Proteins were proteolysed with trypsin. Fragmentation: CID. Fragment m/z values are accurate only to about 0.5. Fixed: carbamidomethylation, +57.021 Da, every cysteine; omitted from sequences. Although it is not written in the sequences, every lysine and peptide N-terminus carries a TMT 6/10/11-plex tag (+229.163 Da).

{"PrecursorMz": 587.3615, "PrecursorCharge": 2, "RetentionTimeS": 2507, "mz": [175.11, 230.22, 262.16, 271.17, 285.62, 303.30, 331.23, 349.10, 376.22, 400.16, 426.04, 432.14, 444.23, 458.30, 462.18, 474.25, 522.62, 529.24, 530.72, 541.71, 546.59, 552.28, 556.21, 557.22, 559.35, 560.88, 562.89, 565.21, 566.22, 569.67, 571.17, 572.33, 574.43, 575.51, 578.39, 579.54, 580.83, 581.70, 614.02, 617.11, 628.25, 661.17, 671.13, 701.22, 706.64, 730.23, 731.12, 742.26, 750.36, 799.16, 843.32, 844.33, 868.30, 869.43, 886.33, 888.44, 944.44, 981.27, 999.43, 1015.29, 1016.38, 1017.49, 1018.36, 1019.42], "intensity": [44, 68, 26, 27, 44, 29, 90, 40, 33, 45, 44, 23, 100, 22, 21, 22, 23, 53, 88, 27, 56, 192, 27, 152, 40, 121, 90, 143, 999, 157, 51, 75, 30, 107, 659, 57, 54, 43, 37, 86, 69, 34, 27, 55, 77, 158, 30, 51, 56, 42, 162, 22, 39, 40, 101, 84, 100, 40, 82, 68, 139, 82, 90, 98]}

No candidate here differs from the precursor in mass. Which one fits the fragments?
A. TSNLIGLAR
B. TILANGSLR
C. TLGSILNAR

Candidate B: TILANGSLR. b and y ion matches: 5 for A, 14 for B and 7 for C.

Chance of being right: 99%
Peak identities: 175.11 y1; 432.14 y4; 617.11 y6; 730.23 y7; 843.32 y8; 331.23 b1; 444.23 b2; 557.22 b3; 628.25 b4; 742.26 b5; 886.33 b7; 999.43 b8; 426.04 b2-H2O; 868.30 b7-H2O; 869.43 b7-NH3; 529.24 a3; 578.39 p-H2O++; 731.12 y7 M+1; 844.33 y8 M+1